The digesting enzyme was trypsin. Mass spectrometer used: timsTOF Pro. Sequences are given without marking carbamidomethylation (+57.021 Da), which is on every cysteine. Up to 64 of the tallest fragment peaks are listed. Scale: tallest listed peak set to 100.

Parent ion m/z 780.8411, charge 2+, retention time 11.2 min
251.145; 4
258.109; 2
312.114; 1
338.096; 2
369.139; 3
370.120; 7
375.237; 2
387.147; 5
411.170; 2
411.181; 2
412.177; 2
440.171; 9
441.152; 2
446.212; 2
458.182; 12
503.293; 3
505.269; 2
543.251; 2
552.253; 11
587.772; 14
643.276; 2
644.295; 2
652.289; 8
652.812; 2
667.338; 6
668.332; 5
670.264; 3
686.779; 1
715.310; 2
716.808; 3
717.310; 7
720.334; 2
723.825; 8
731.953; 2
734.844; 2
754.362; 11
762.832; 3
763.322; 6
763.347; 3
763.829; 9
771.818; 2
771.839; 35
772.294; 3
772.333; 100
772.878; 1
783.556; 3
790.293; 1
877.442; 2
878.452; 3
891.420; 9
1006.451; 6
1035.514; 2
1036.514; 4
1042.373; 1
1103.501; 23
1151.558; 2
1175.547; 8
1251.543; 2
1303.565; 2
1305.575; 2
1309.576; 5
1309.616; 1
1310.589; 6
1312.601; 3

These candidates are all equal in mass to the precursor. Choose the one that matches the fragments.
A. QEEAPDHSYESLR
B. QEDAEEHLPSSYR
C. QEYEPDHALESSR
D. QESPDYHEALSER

Which one? A, QEEAPDHSYESLR.

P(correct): 99%
Annotation:
y3: 375.24
y5: 667.34
y6: 754.36
y7: 891.42
y7++: 446.21
y8: 1006.45
y9: 1103.50
y9++: 552.25
y10++: 587.77
y11: 1303.57
y11++: 652.29
y12++: 716.81
b2: 258.11
b3: 387.15
b4: 458.18
b6: 670.26
y9-H2O++: 543.25
y11-H2O++: 643.28
b3-H2O: 369.14
b3-NH3: 370.12
b4-H2O: 440.17
b4-NH3: 441.15
b7-NH3: 790.29
parent-H2O++: 771.84
parent-NH3++: 772.33